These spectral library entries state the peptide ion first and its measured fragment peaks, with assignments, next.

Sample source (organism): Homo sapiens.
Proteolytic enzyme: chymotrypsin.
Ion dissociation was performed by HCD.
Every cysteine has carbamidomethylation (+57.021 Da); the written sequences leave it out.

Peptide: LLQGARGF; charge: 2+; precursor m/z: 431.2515
mz[101.071] = 19 (Imm-Q)
mz[120.081] = 7 (Imm-F)
mz[129.103] = 23
mz[140.071] = 5
mz[166.087] = 5 (y1+)
mz[168.066] = 5
mz[185.093] = 6
mz[199.181] = 71 (a2+)
mz[200.140] = 8
mz[203.103] = 29
mz[214.156] = 6 (internal LQ-CO)
mz[223.108] = 4 (y2+)
mz[224.140] = 4
mz[227.176] = 14 (b2+)
mz[228.135] = 5
mz[231.098] = 11
mz[240.160] = 6
mz[242.151] = 10 (internal LQ)
mz[242.187] = 4
mz[263.140] = 27
mz[285.181] = 4
mz[307.688] = 4
mz[309.162] = 27
mz[352.235] = 7
mz[362.183] = 4 (y3-NH3+)
mz[368.255] = 37
mz[379.210] = 4 (y3+)
mz[391.235] = 10
mz[396.200] = 7
mz[450.247] = 5 (y4+)
mz[453.222] = 8
mz[488.259] = 5
mz[507.269] = 64 (y5+)
mz[614.367] = 4
mz[615.351] = 7
mz[617.317] = 12
mz[618.301] = 28 (y6-NH3+)
mz[632.378] = 4
mz[635.327] = 100 (y6+)
mz[748.411] = 19 (y7+)
Assignment confidence: 99%

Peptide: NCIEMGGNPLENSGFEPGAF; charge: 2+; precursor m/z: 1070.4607
mz[166.087] = 7 (y1+)
mz[178.316] = 11
mz[198.124] = 3
mz[226.119] = 31 (internal PGA)
mz[237.124] = 7 (y2+)
mz[251.151] = 4
mz[275.081] = 11 (b2+)
mz[294.146] = 6 (y3+)
mz[297.157] = 4
mz[309.157] = 6
mz[337.152] = 6
mz[340.188] = 3 (internal PLE)
mz[345.193] = 3
mz[388.166] = 9 (b3+)
mz[391.199] = 100 (y4+)
mz[429.272] = 3
mz[454.231] = 5 (internal NPLE)
mz[517.209] = 13 (b4+)
mz[520.242] = 4 (y5+)
mz[535.216] = 3
mz[648.250] = 3 (b5+)
mz[705.272] = 2 (b6+)
mz[762.293] = 3 (b7+)
mz[831.314] = 2
mz[856.386] = 4
mz[857.372] = 7
mz[859.310] = 6 (b8-NH3+)
mz[874.396] = 12
mz[876.336] = 8 (b8+)
mz[980.460] = 3
mz[980.960] = 4
mz[1037.503] = 3
mz[1086.470] = 5 (b10+)
mz[1102.480] = 2
mz[1198.493] = 3 (b11-NH3+)
mz[1215.515] = 4 (b11+)
mz[1264.587] = 5 (y12+)
mz[1409.731] = 4
mz[1732.703] = 2 (b16-NH3+)
mz[1749.724] = 3 (b16+)
Assignment confidence: 99%

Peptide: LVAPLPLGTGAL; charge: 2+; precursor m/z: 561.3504
mz[120.081] = 16
mz[132.102] = 66 (y1+)
mz[166.087] = 24
mz[178.315] = 63
mz[183.149] = 23 (internal PL-CO)
mz[185.129] = 12 (y2-H2O+)
mz[185.165] = 69 (a2+)
mz[203.139] = 22 (y2+)
mz[211.144] = 20 (internal PL)
mz[213.160] = 75 (b2+)
mz[237.124] = 31
mz[282.182] = 19 (internal APL)
mz[284.197] = 27 (b3+)
mz[287.135] = 21 (internal GTGA)
mz[324.193] = 65
mz[325.196] = 76
mz[352.260] = 12
mz[369.214] = 12 (internal PLGT)
mz[381.250] = 24 (b4+)
mz[395.230] = 16
mz[396.233] = 20
mz[400.220] = 12 (y5-H2O+)
mz[418.230] = 12 (y5+)
mz[421.282] = 13 (internal PLPL)
mz[422.769] = 13
mz[466.340] = 15 (a5+)
mz[494.335] = 23 (b5+)
mz[497.273] = 23 (internal PLGTGA)
mz[505.251] = 24
mz[553.280] = 20
mz[610.357] = 15 (y7-H2O+)
mz[628.367] = 100 (y7+)
mz[689.399] = 26
mz[707.410] = 16
mz[799.917] = 18
mz[838.505] = 16 (y9+)
mz[870.954] = 23
mz[871.456] = 28
mz[919.562] = 30 (b10+)
mz[990.599] = 14 (b11+)
Assignment confidence: 99%